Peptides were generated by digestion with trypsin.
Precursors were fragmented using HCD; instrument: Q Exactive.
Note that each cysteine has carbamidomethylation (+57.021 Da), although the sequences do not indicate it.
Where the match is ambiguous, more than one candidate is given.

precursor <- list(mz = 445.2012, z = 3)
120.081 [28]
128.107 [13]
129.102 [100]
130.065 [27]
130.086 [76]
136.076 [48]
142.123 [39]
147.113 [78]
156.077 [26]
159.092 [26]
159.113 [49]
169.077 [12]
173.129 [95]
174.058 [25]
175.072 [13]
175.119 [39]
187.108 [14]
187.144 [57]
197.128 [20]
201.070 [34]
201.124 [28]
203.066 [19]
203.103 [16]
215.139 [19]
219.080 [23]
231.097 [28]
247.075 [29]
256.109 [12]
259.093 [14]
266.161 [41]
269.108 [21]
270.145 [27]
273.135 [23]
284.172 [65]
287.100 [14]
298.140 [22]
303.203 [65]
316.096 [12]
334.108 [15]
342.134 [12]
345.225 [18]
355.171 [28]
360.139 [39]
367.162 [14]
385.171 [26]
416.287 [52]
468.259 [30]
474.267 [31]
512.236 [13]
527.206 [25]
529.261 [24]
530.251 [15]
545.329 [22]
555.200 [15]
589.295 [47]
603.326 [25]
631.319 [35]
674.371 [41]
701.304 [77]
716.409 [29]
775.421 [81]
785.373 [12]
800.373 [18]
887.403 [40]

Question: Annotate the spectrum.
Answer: 147.113 y1; 284.172 y2; 529.261 y4; 701.304 y6; 800.373 y7; 887.403 y8; 247.075 b2; 334.108 b3; 129.102 y1-H2O; 130.086 y1-NH3; 266.161 y2-H2O; 316.096 b3-H2O; 219.080 a2; 287.100 int(GDN)

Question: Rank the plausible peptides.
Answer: MDSISVGDNMHK
Conf.: secure, 99%

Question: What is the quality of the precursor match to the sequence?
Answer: The theoretical value, m/z 445.2007, yields a relative error of +1.2 ppm.